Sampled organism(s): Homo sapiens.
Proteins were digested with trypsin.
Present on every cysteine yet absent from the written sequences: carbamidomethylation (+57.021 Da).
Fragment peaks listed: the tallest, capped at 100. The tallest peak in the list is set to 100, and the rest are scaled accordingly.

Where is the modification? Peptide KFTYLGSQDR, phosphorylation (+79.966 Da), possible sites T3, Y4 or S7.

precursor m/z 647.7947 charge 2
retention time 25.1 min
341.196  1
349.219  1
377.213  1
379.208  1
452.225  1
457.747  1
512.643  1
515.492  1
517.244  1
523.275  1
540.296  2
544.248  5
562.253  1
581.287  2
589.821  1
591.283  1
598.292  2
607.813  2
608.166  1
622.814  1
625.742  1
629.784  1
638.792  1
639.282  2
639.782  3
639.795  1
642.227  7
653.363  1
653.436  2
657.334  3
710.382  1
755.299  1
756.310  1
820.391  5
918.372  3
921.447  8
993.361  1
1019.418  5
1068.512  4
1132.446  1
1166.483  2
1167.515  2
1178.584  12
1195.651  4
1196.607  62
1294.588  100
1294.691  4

Agreement with y5 at 642.227, b5 at 653.363 and b6 at 710.382 is found for S7 but not for Y4. The ion evidence from y5 at 642.227, b6 at 710.382 and y7 at 918.372 matches a modified S7 and not a modification on T3. It sits on S7: KFTYLGS(+79.97)QDR.

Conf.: firm, 99%
Peaks accounted for:
349.219 a3
377.213 b3
544.248 y5-H3PO4
638.792 prec-H2O++
639.282 prec-NH3++
642.227 y5
653.363 b5
657.334 y6-H3PO4
710.382 b6
755.299 y6
820.391 y7-H3PO4
918.372 y7
921.447 y8-H3PO4
1019.418 y8
1068.512 y9-H3PO4
1166.483 y9